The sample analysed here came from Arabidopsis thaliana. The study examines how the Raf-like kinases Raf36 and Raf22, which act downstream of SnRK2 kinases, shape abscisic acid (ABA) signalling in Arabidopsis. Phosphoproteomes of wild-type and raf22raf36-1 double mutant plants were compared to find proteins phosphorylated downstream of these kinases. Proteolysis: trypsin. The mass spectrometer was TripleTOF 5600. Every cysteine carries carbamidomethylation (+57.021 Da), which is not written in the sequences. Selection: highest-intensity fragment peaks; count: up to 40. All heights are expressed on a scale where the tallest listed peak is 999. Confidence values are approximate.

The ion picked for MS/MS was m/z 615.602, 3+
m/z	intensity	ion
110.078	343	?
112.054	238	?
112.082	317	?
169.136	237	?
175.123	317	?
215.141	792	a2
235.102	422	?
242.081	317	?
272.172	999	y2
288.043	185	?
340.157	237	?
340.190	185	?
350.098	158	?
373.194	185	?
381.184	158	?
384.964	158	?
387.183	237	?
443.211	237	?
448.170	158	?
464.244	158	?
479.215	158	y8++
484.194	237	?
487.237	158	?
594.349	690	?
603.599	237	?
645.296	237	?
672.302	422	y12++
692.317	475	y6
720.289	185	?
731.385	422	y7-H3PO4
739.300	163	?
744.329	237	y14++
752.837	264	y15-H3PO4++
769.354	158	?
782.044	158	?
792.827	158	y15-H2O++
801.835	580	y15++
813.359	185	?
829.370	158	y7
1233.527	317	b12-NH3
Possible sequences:
1. EIDGSGSQNQHPVGS[Phospho]PR (90%)
PTMs: phosphorylation on S15
Molecular formula: C71H114N25O31P
Calculated mass: 1843.7850 Da
Intensity explained: 43%
Precursor neutral mass: 1843.784 Da